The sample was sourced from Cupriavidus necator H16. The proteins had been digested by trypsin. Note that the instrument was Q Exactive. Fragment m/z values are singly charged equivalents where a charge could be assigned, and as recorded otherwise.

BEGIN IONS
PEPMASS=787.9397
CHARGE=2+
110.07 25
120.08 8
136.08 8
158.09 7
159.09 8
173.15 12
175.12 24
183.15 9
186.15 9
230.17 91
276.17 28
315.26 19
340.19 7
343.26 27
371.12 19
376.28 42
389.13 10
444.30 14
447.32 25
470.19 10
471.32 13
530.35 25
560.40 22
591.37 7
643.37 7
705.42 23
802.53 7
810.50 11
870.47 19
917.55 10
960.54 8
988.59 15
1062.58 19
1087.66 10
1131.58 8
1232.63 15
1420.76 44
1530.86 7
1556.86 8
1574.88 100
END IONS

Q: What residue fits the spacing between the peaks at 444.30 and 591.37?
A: For a gap of 147.07, the match is phenylalanine (F), with residue mass 147.07.

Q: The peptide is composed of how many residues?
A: Peptide length = 12 residues.

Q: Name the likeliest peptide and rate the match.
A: [TMT6plex]-LTFNPGTPIETR (secure, 99%)

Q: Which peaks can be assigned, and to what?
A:
ion	m/z
Imm-F	120.08
y1-NH3+	158.09
y1+	175.12
whole tag	230.17
y2+	276.17
a1+	315.26
internal PIE	340.19
b1+	343.26
b2+	444.30
b3+	591.37
b4+	705.42
y8+	870.47
b7+	960.54
y10+	1131.58
y11+	1232.63
p+	1574.88

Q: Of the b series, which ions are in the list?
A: b1, b2, b3, b4 and b7.

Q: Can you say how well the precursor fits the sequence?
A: Theory gives m/z 787.9406; the error is then -1.2 ppm.

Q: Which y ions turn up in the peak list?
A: y1, y2, y8, y10 and y11.